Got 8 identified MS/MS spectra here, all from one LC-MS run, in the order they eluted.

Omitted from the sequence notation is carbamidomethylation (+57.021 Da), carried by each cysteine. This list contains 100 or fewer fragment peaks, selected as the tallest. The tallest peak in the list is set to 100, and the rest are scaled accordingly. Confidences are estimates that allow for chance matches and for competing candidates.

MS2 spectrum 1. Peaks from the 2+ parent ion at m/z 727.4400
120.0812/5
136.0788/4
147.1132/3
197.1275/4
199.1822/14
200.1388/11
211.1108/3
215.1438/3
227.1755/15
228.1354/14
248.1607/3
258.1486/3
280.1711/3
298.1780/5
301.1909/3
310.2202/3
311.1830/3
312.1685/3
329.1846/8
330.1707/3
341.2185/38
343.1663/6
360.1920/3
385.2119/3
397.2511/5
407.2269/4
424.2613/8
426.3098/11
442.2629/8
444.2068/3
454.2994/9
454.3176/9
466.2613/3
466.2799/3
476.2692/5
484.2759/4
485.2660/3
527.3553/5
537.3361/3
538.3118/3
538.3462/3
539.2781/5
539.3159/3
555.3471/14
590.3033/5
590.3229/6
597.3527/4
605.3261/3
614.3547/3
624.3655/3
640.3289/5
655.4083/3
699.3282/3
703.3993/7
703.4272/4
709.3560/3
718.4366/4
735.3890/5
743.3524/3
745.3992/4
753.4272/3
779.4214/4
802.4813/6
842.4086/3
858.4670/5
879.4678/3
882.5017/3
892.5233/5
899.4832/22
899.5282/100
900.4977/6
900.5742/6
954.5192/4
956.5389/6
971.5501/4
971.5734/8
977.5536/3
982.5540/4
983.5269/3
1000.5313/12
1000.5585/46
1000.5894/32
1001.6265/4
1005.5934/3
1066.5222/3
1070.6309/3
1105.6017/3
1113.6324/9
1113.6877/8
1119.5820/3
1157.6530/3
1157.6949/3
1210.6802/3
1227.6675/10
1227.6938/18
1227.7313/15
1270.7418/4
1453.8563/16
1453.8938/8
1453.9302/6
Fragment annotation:
147.1132	y(1)
248.1607	y(2)
476.2692	y(4)
590.3229	y(5)
703.3993	y(6)
802.4813	y(7)
899.5282	y(8)
1000.5585	y(9)
1113.6324	y(10)
1227.6938	y(11)
614.3547	y(11)^2
227.1755	b(2)
341.2185	b(3)
454.2994	b(4)
555.3471	b(5)
882.5017	y(8)-NH3
982.5540	y(9)-H2O
983.5269	y(9)-NH3
1210.6802	y(11)-NH3
537.3361	b(5)-H2O
199.1822	a(2)
426.3098	a(4)
527.3553	a(5)
718.4366	p-H2O^2
1453.8563	p
197.1275	internal PV
200.1388	internal IN-CO
228.1354	internal IN
298.1780	internal TPV
329.1846	internal NIT
442.2629	internal INIT
444.2068	internal NDLT
First choice: LINITPVINDLTK - 99%
Explained intensity: 54%
Order not shown by the fragments: D10-L11

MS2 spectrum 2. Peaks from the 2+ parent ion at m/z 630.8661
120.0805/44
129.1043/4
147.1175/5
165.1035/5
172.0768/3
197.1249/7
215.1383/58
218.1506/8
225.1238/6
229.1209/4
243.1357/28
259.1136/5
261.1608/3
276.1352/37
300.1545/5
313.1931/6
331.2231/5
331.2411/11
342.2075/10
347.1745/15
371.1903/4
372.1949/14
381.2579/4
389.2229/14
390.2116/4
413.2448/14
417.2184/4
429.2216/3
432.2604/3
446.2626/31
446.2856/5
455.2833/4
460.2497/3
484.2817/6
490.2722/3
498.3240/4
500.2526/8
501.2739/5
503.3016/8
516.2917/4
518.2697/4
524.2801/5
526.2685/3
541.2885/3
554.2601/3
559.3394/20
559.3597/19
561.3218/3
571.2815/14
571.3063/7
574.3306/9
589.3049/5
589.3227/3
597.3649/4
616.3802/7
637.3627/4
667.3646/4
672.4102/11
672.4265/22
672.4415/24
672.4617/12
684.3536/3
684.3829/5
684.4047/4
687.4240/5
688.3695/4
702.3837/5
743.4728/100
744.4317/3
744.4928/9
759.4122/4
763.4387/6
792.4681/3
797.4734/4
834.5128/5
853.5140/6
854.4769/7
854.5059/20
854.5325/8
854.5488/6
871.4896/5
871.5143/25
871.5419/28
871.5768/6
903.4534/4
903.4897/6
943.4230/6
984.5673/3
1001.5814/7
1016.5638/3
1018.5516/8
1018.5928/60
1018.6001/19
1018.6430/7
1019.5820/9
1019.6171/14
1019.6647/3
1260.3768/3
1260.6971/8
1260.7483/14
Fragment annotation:
218.1506	y(2)
446.2626	y(4)
559.3394	y(5)
672.4265	y(6)
743.4728	y(7)
871.5143	y(8)
1018.5928	y(9)
243.1357	b(2)
518.2697	b(4)
589.3049	b(5)
702.3837	b(6)
129.1043	y(1)-H2O
853.5140	y(8)-H2O
854.5059	y(8)-NH3
1001.5814	y(9)-NH3
225.1238	b(2)-H2O
372.1949	b(3)-H2O
500.2526	b(4)-H2O
571.2815	b(5)-H2O
684.3829	b(6)-H2O
215.1383	a(2)
229.1209	internal ID
261.1608	internal IF
276.1352	internal FQ
300.1545	internal DLA
347.1745	internal FQA
120.0805	imm F
First choice: EIFQALIDLAK - 99%
Explained intensity: 53%
Organism: Strongyloides stercoralis
Order not shown by the fragments: E1-I2, D8-L9, A10-K11

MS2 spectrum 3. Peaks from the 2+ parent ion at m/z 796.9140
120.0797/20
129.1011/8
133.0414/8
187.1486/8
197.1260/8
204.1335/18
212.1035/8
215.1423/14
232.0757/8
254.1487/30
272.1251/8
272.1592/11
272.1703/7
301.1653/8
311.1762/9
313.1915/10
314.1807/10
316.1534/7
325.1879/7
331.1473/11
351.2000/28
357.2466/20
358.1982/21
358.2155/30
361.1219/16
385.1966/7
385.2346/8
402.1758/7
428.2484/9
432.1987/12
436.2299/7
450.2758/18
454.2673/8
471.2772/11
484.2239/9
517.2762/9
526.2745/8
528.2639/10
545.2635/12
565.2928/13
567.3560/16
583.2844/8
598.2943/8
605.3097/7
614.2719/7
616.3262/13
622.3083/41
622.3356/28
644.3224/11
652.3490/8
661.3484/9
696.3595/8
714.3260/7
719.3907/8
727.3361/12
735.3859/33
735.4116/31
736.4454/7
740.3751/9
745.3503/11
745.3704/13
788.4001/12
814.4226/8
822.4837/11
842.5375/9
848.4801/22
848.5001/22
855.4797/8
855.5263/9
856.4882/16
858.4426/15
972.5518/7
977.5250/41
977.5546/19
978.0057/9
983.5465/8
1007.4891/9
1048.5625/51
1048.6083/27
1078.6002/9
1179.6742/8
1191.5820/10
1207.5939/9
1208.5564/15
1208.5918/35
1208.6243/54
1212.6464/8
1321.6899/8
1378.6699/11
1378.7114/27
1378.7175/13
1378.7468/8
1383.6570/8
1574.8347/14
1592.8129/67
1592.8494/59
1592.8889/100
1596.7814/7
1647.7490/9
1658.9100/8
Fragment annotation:
204.1335	y(2)
351.2000	y(3)
450.2758	y(4)
565.2928	y(5)
622.3083	y(6)
735.4116	y(7)
848.4801	y(8)
977.5250	y(9)
1048.5625	y(10)
1208.5918	y(11)
1321.6899	y(12)
661.3484	y(12)^2
1378.7114	y(13)
740.3751	y(14)^2
215.1423	b(2)
272.1592	b(3)
745.3503	b(7)
858.4426	b(8)
129.1011	y(1)-H2O
1191.5820	y(11)-NH3
652.3490	y(12)-H2O^2
197.1260	b(2)-H2O
254.1487	b(3)-H2O
598.2943	b(6)-H2O
727.3361	b(7)-H2O
788.4001	p-NH3^2
272.1251	internal GDV
402.1758	internal GLCA
120.0797	imm F
133.0414	imm C(cam)
First choice: LTGLCAEIIGDVFGK - 90%
Explained intensity: 35%
Organism: Strongyloides stercoralis
Order not shown by the fragments: G14-K15

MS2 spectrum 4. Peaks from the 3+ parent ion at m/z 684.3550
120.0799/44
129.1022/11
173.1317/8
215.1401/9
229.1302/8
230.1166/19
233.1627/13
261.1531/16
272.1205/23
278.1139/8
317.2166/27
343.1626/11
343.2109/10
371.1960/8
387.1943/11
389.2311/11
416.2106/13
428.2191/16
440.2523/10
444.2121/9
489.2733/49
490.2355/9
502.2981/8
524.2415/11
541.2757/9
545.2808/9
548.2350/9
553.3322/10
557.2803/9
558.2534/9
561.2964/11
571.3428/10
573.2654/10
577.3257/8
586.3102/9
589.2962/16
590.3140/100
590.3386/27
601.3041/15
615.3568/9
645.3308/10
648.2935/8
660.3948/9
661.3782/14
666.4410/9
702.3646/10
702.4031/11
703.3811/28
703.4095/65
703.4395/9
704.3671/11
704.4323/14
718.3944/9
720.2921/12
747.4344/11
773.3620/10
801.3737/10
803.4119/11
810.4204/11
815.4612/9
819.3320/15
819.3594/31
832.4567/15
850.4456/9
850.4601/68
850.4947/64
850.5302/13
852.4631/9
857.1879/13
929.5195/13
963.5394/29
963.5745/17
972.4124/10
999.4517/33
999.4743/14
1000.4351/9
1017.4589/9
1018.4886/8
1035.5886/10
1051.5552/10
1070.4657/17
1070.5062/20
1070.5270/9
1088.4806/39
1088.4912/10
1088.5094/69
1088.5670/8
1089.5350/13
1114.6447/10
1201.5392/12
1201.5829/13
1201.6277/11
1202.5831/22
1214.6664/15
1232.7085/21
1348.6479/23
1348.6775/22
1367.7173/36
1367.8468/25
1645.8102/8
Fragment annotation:
317.2166	y(3)
489.2733	y(5)
590.3140	y(6)
703.4095	y(7)
850.4601	y(8)
963.5394	y(9)
1232.7085	y(12)
272.1205	b(3)
371.1960	b(4)
428.2191	b(5)
819.3594	b(8)
1017.4589	b(10)
1088.4912	b(11)
1201.5829	b(12)
1348.6479	b(13)
832.4567	y(8)-H2O
1214.6664	y(12)-H2O
803.4119	y(15)-H2O^2
999.4517	b(10)-H2O
1070.4657	b(11)-H2O
129.1022	a(2)
343.1626	internal GDGL
120.0799	imm F
First choice: VGDVGEFDPTAIFLTGDGLK - 99%
Explained intensity: 38%
Order not shown by the fragments: V1-D3, E6-D8, P9-T10, G16-D17, G18-K20

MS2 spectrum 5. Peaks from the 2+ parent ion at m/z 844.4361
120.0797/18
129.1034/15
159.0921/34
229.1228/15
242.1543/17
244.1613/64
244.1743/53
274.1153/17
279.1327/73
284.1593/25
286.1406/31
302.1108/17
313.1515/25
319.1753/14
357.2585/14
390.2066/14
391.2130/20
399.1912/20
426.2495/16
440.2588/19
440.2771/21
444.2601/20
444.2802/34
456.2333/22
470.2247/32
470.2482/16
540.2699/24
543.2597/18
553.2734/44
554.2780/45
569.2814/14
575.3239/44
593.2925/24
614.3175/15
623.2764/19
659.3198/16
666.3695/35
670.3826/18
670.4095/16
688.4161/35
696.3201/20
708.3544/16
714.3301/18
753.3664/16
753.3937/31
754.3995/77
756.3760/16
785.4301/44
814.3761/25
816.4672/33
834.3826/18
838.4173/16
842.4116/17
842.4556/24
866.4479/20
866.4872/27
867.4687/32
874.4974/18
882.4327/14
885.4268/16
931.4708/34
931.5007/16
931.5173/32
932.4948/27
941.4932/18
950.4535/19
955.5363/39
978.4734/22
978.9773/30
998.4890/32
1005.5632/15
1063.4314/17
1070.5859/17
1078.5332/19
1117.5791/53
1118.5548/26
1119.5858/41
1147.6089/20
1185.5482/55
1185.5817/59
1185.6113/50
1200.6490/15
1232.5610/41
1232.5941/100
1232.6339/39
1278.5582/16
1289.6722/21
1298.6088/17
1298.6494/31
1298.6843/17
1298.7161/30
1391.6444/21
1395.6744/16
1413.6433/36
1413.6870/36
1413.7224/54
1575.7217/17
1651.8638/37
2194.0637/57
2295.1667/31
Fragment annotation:
874.4974	y(8)
1119.5858	y(10)
1289.6722	y(12)
284.1593	b(3)
399.1912	b(4)
470.2247	b(5)
814.3761	b(8)
129.1034	y(1)-H2O
1200.6490	y(11)-H2O
First choice: [Acetyl]-AAVDAVNMSLDDIIAK - 90%
Explained intensity: 8%
Organism: Strongyloides stercoralis
Order not shown by the fragments: A1-V3, N7-M8, S9-K16

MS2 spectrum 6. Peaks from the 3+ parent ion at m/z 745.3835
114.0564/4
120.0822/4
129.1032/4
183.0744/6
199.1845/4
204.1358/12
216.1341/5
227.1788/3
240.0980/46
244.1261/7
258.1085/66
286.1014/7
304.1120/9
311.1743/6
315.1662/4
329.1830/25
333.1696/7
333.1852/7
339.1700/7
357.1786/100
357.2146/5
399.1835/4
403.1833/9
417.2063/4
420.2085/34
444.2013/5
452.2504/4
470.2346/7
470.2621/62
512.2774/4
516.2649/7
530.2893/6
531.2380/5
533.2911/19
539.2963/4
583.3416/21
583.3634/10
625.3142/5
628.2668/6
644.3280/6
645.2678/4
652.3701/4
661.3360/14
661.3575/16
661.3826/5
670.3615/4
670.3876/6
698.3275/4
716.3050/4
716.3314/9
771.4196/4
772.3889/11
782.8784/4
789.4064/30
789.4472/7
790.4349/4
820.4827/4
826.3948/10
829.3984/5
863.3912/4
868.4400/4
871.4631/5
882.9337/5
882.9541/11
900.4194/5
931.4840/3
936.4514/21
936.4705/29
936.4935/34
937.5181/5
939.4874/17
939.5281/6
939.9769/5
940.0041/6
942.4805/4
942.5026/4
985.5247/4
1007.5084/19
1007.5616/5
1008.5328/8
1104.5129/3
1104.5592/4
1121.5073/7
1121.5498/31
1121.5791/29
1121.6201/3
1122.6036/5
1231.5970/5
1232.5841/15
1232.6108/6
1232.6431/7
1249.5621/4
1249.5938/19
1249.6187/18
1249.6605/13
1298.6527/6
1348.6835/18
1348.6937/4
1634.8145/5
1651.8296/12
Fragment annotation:
204.1358	y(2)
420.2085	y(4)
533.2911	y(5)
661.3575	y(6)
789.4064	y(7)
936.4705	y(8)
1007.5084	y(9)
1121.5498	y(10)
1249.6187	y(11)
625.3142	y(11)^2
1348.6835	y(12)
782.8784	y(14)^2
826.3948	y(15)^2
882.9337	y(16)^2
939.4874	y(17)^2
114.0564	b(1)
258.1085	b(3)
357.1786	b(4)
470.2621	b(5)
583.3416	b(6)
670.3876	b(7)
985.5247	b(10)
1298.6527	b(13)
129.1032	y(1)-H2O
315.1662	y(3)-H2O
403.1833	y(4)-NH3
516.2649	y(5)-NH3
644.3280	y(6)-NH3
772.3889	y(7)-NH3
1104.5129	y(10)-NH3
1231.5970	y(11)-H2O
1232.5841	y(11)-NH3
1008.5328	y(19)-H2O^2
183.0744	b(2)-H2O
240.0980	b(3)-H2O
339.1700	b(4)-H2O
452.2504	b(5)-H2O
652.3701	b(7)-H2O
868.4400	b(9)-H2O
329.1830	a(4)
286.1014	internal SSE-H2O
304.1120	internal SSE
357.2146	internal SGVL
120.0822	imm F
1232.6108	y(11)-H2O 13C
First choice: [Acetyl]-ASGVLISSEVQNAFQQLSEGK - 99%
Explained intensity: 65%
Organism: Strongyloides stercoralis
Order not shown by the fragments: S2-G3, S8-E9, S18-E19, G20-K21

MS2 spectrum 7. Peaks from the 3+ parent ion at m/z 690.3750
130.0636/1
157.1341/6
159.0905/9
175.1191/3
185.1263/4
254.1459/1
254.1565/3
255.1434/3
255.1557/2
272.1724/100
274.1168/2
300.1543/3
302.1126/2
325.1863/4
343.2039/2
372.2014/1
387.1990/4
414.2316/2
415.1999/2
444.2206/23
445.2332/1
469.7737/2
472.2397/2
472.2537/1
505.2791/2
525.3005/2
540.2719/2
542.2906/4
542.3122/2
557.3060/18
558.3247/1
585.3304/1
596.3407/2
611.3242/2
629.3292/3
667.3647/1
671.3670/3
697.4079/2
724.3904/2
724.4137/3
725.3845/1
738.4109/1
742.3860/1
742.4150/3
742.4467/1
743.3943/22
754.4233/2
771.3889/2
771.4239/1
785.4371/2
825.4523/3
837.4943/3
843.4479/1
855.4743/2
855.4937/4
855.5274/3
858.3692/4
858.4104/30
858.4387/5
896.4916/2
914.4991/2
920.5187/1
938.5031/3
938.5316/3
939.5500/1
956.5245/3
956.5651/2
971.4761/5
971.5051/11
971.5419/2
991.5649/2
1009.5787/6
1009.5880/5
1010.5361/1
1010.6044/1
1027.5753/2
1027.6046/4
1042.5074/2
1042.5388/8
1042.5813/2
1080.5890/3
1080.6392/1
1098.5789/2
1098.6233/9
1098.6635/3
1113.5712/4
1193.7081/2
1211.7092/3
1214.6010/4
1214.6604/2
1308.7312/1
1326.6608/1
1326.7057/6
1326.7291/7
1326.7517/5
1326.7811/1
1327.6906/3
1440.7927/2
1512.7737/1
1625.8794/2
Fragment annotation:
175.1191	y(1)
272.1724	y(2)
387.1990	y(3)
444.2206	y(4)
557.3060	y(5)
743.3943	y(6)
372.2014	y(6)^2
858.4104	y(7)
971.5051	y(8)
1042.5388	y(9)
1113.5712	y(10)
1214.6010	y(11)
1327.6906	y(12)
1440.7927	y(13)
185.1263	b(2)
343.2039	b(4)
414.2316	b(5)
542.2906	b(6)
629.3292	b(7)
742.4150	b(8)
855.4937	b(9)
956.5245	b(10)
1027.5753	b(11)
1098.6233	b(12)
1211.7092	b(13)
1326.7291	b(14)
1625.8794	b(16)
255.1434	y(2)-NH3
540.2719	y(5)-NH3
254.1459	b(3)-H2O
325.1863	b(4)-H2O
611.3242	b(7)-H2O
724.3904	b(8)-H2O
725.3845	b(8)-NH3
837.4943	b(9)-H2O
938.5316	b(10)-H2O
1009.5787	b(11)-H2O
1010.5361	b(11)-NH3
1080.5890	b(12)-H2O
1193.7081	b(13)-H2O
1308.7312	b(14)-H2O
157.1341	a(2)
274.1168	internal DW-CO
300.1543	internal ALD
302.1126	internal DW
415.1999	internal LDW
159.0905	imm W
First choice: ALSAAQSLLTAALDWLGDPR - 99%
Explained intensity: 74%
Order not shown by the fragments: A1-L2, S3-A4

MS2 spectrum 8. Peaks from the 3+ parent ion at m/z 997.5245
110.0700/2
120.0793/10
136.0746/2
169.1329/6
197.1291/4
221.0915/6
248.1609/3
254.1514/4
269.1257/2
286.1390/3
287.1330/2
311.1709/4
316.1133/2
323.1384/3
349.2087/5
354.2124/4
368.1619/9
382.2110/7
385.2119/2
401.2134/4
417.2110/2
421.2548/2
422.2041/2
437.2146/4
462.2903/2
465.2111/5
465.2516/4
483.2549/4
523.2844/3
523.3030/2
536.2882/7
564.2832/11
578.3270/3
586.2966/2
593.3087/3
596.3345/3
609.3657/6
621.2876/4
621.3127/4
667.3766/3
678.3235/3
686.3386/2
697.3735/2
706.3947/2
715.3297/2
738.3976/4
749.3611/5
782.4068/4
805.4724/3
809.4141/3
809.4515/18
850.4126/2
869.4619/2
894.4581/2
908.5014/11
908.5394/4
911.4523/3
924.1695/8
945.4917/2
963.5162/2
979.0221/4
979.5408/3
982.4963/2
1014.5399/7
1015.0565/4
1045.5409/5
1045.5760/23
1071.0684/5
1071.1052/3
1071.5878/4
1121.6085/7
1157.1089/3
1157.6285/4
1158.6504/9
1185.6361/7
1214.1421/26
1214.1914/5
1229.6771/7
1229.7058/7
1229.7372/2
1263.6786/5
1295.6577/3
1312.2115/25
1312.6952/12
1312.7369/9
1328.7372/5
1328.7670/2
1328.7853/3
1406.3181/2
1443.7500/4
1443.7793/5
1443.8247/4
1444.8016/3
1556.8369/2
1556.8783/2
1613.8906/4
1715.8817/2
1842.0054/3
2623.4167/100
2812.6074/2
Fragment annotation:
248.1609	y(2)
349.2087	y(3)
462.2903	y(4)
609.3657	y(5)
738.3976	y(6)
809.4515	y(7)
908.5014	y(8)
1045.5760	y(9)
523.2844	y(9)^2
1158.6504	y(10)
1229.6771	y(11)
1328.7670	y(12)
1443.7793	y(13)
1556.8783	y(14)
1613.8906	y(15)
1842.0054	y(17)
979.0221	y(18)^2
1014.5399	y(19)^2
1071.0684	y(20)^2
1121.6085	y(21)^2
1157.1089	y(22)^2
1185.6361	y(23)^2
1214.1421	y(24)^2
1263.6786	y(25)^2
2623.4167	y(26)
1312.2115	y(26)^2
221.0915	b(2)
368.1619	b(3)
465.2111	b(4)
564.2832	b(5)
621.3127	b(6)
678.3235	b(7)
749.3611	b(8)
850.4126	b(9)
945.4917	b(10)-H2O
1312.6952	b(26)-H2O^2
536.2882	a(5)
593.3087	a(6)
169.1329	internal PV-CO
197.1291	internal PV
254.1514	internal PVG
286.1390	internal EVG
287.1330	internal GGAT
311.1709	internal PVGG
316.1133	internal ADE
382.2110	internal PVGGA
385.2119	internal VGLD
421.2548	internal VAIH
437.2146	internal HVAE
483.2549	internal PVGGAT
110.0700	imm H
120.0793	imm F
136.0746	imm Y
First choice: YGFPVGGATLADEVGLDVAIHVAEFLTTK - 99%
Explained intensity: 73%
Order not shown by the fragments: Y1-G2, E13-V14, T28-K29

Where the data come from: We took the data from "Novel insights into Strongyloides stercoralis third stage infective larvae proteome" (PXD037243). The analysed material came from Strongyloides stercoralis. 10,000 iL3 lysed in RapiGest/TEAB with sonication; reduced (TCEP), alkylated (iodoacetamide), trypsin-digested, C18 cleanup. Micro-LC (Halo C18) and nano-LC (PepMap C18) with TripleTOF 5600+ DDA; searched with ProteinPilot/Mascot against S. stercoralis UniProt. Recorded for this sample: material: infective third-stage larvae (iL3); time: 3 days agar plate culture; extract: RapiGest SF in TEAB lysate, tryptic digest. The proteins underwent trypsin digestion. MS instrument: TripleTOF 5600.